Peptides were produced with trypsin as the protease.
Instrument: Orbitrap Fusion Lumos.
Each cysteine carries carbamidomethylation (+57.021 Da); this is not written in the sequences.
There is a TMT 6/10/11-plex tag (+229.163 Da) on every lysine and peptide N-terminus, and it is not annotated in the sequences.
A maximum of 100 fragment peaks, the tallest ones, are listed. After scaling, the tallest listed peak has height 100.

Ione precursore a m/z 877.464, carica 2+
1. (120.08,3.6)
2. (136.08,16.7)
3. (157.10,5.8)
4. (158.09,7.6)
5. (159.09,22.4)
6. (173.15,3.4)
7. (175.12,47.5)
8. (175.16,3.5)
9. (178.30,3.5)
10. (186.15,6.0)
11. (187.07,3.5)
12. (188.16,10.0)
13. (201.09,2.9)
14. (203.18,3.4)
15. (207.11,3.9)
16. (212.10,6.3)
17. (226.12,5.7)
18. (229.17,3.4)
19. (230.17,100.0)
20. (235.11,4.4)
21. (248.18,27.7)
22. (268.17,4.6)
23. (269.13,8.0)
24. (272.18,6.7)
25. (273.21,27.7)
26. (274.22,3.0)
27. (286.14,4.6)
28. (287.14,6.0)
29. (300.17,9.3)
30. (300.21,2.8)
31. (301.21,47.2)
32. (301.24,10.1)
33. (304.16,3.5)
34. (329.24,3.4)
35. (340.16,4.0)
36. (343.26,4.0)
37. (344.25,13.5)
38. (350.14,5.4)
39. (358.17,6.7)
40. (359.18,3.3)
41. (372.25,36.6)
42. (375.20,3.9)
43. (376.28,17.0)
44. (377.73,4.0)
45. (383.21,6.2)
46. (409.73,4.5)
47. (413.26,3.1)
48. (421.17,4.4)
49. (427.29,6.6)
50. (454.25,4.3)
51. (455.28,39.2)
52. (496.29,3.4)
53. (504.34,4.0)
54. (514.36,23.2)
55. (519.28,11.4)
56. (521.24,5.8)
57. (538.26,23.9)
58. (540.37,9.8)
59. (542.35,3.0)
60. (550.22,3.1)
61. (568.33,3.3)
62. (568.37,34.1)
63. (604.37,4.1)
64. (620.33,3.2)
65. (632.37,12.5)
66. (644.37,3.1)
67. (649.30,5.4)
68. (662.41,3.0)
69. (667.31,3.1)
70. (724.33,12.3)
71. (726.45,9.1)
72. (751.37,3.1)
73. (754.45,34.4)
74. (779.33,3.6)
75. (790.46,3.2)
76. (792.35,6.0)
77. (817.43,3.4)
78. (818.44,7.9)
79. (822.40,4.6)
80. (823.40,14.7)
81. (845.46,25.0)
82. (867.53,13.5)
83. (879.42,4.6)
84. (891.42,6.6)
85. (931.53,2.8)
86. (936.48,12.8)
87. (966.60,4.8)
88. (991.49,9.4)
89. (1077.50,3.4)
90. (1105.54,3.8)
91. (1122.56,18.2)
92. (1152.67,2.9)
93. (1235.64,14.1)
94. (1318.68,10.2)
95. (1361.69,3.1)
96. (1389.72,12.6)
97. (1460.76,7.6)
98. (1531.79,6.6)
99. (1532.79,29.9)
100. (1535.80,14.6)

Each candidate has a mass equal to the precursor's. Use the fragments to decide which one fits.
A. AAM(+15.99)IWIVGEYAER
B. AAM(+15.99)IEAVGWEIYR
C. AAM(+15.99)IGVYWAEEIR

Best fit: A
b and y ions matched to peaks: 16 for A, 9 for B and 7 for C.

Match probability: 99%
Assignments:
136.08 Y immonium
158.09 y1-NH3
159.09 W immonium
175.12 y1
230.17 whole tag
273.21 a1
286.14 internal VGE
287.14 y2-NH3
301.21 b1
304.16 y2
344.25 a2
350.14 internal GEY
358.17 y3-NH3
372.25 b2
375.20 y3
413.26 internal IWI
421.17 internal GEYA
455.28 b3-CH4SO
519.28 b3
521.24 y4-NH3
538.26 y4
568.37 b4-CH4SO
604.37 a4
632.37 b4
649.30 y5-H2O
667.31 y5
724.33 y6
754.45 b5-CH4SO
790.46 a5
818.44 b5
823.40 y7
845.46 precursor-CH4SO^2
867.53 b6-CH4SO
931.53 b6
936.48 y8
966.60 b7-CH4SO
1105.54 y9-NH3
1122.56 y9
1152.67 b9-CH4SO
1235.64 y10
1318.68 y11-CH4SO
1389.72 y12-CH4SO